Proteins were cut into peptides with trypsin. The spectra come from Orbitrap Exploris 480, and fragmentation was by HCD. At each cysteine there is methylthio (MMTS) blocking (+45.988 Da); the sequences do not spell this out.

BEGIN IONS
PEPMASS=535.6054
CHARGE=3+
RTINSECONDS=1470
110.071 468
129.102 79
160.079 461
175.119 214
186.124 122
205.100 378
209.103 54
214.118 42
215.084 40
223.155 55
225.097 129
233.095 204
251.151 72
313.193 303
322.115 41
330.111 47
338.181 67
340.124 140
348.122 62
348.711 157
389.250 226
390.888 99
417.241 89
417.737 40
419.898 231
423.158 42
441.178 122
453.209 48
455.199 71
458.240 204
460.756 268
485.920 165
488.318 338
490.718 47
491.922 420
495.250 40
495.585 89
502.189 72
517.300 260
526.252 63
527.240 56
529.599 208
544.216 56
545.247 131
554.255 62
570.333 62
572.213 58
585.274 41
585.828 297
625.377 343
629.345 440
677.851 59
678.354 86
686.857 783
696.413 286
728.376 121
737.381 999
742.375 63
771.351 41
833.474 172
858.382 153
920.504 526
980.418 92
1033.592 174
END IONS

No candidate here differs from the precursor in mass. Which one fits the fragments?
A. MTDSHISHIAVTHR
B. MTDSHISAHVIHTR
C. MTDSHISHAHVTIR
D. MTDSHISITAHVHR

The answer is C. Matched b and y ions stand at 17 for A, 18 for B, 23 for C and 14 for D.

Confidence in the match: near certain, 99%
Assigned peaks: 110.071 Imm-H, 175.119 y1, 186.124 y3-H2O++, 205.100 a2, 209.103 int(HA), 215.084 b2-H2O, 223.155 int(HI-CO), 225.097 int(SH), 233.095 b2, 251.151 int(HI), 313.193 y5++, 322.115 int(DSH-H2O), 330.111 b3-H2O, 338.181 int(SHI), 340.124 int(DSH), 348.122 b3, 348.711 y6++, 389.250 y3, 417.241 y7++, 419.898 y11+++, 453.209 int(DSHI), 455.199 b8++, 458.240 y12+++, 460.756 y8++, 488.318 y4, 490.718 b9++, 491.922 y13+++, 517.300 y9++, 529.599 precursor-H2O+++, 544.216 a5, 572.213 b5, 585.828 y10++, 625.377 y5, 629.345 y11++, 677.851 y12-H2O++, 678.354 y12-H2O++ M+1, 686.857 y12++, 696.413 y6, 728.376 y13-H2O++, 737.381 y13++, 833.474 y7, 920.504 y8, 980.418 b9, 1033.592 y9